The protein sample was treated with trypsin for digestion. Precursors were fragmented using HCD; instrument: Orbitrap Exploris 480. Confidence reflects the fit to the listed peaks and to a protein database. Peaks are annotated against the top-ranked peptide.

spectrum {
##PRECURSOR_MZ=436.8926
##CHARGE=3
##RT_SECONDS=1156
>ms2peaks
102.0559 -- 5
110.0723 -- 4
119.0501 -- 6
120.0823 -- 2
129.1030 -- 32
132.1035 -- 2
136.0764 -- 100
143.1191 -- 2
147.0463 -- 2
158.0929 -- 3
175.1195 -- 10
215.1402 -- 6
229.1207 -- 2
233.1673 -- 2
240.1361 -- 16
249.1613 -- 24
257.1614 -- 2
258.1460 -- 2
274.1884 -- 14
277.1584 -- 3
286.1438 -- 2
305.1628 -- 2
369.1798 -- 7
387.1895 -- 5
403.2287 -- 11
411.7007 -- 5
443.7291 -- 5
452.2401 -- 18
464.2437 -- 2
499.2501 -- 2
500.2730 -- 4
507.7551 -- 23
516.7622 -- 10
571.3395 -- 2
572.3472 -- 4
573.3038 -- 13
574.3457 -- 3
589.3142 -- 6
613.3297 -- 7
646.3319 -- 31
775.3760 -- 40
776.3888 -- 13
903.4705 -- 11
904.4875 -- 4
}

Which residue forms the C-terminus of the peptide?
R, that is, arginine.

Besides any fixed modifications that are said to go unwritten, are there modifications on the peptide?
No modifications to list.

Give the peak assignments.
175.1195 is y1 +R | 274.1884 is y2 +V | 403.2287 is y3 +E | 589.3142 is y4 +W | 646.3319 is y5 +G | 775.3760 is y6 +E | 903.4705 is y7 +K | 452.2401 is y7²⁺ | 516.7622 is y8²⁺ +E | 573.3038 is y9²⁺ +L | 277.1584 is b2 +YL | 158.0929 is y1-NH3 | 257.1614 is y2-NH3 | 443.7291 is y7-NH3²⁺ | 507.7551 is y8-H2O²⁺ | 249.1613 is a2 | 229.1207 is internal-EV | 240.1361 is internal-EK-H2O | 258.1460 is internal-EK | 369.1798 is internal-EKE-H2O | 387.1895 is internal-EKE | 500.2730 is internal-LEKE | 102.0559 is E immonium | 136.0764 is Y immonium

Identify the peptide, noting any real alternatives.
YLEKEGWEVR
Assignment confidence: very high, 99%

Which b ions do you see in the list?
b2.